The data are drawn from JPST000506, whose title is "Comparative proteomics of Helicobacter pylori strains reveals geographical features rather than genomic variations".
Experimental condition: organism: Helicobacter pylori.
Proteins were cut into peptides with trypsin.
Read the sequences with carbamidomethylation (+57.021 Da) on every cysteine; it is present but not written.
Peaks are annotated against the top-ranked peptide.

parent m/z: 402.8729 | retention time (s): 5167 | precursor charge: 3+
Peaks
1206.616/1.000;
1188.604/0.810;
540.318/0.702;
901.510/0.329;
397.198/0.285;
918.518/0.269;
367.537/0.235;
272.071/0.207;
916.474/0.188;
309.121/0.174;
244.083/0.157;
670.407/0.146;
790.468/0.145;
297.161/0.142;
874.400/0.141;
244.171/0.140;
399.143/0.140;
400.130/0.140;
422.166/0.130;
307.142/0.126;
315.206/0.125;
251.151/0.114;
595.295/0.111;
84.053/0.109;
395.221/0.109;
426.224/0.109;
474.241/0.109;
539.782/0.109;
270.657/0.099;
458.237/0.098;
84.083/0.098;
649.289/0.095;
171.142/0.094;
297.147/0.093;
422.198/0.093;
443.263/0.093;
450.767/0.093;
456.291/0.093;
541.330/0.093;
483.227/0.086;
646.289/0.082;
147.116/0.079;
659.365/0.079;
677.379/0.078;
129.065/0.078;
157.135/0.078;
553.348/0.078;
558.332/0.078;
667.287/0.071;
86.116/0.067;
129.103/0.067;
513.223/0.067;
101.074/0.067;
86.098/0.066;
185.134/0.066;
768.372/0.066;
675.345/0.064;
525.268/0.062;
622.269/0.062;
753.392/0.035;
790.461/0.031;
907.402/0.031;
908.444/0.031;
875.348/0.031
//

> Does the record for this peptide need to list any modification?
No, there is none to report.

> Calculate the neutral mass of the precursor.
The expression (m/z − 1.00728) × 3 evaluates to 1205.597 Da.

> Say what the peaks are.
imm(K-NH3) at 84.08, imm(L/I) at 86.10, y_1-H2O at 129.10, y_1 at 147.12, y_2 at 244.17, y_5 2+ at 270.66, b_2-NH3 at 272.07, y_3 at 315.21, parent-NH3 3+ at 397.20, b_3-H2O at 399.14, b_3-NH3 at 400.13, y_4 at 443.26, b_4-NH3 at 513.22, y_9 2+ at 539.78, y_5 at 540.32, b_5-H2O at 649.29, b_5 at 667.29, y_6 at 677.38, y_7 at 790.46, b_7-H2O at 874.40, y_8-NH3 at 901.51, y_8 at 918.52, parent at 1206.62

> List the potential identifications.
QCQLHPQAPK
How sure: 99%
Other contenders: none